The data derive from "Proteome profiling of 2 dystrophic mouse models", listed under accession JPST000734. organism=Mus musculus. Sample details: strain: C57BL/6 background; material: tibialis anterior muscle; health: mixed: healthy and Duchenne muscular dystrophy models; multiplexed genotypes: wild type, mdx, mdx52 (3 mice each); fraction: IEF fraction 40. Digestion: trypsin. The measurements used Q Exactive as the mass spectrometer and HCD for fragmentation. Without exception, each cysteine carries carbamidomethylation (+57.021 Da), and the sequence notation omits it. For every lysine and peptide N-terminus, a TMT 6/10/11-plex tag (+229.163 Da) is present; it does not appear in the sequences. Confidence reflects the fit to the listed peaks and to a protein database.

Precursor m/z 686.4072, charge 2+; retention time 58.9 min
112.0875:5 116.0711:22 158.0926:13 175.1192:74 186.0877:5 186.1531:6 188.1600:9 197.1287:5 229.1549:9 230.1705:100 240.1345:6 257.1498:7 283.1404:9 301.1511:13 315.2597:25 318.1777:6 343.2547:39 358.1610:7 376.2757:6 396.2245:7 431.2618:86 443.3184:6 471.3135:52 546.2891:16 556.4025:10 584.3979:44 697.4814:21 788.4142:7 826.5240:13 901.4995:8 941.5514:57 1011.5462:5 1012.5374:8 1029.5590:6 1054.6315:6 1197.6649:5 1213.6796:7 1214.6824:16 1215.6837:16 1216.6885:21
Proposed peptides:
* LQLLEDLE[+14.0157]R | 90%
PTMs: methylation on E8
Elemental formula: C58[13C]4H107N14[15N]O19
Theoretical neutral mass: 1370.7972 Da
Error: +1.9 ppm
Matched intensity: 82%
Protein match: Laminin subunit beta-1 (Lamb1, P02469)
Order not shown by the fragments: none
Matched peaks: 112.09: Imm-R-NH3 | 158.09: y1-NH3 | 175.12: y1 | 229.15: LE[+14.0157]-CO internal | 230.17: cleaved tag | 257.15: LE[+14.0157] internal | 301.15: y2-NH3 | 315.26: a1 | 318.18: y2 | 343.25: b1 | 358.16: LED internal | 431.26: y3 | 443.32: a2 | 471.31: b2 | 546.29: y4 | 556.40: a3 | 584.40: b3 | 697.48: b4 | 788.41: y6 | 826.52: b5 | 901.50: y7 | 941.55: b6 | 1011.55: y8-H2O | 1012.54: y8-NH3 | 1029.56: y8 | 1054.63: b7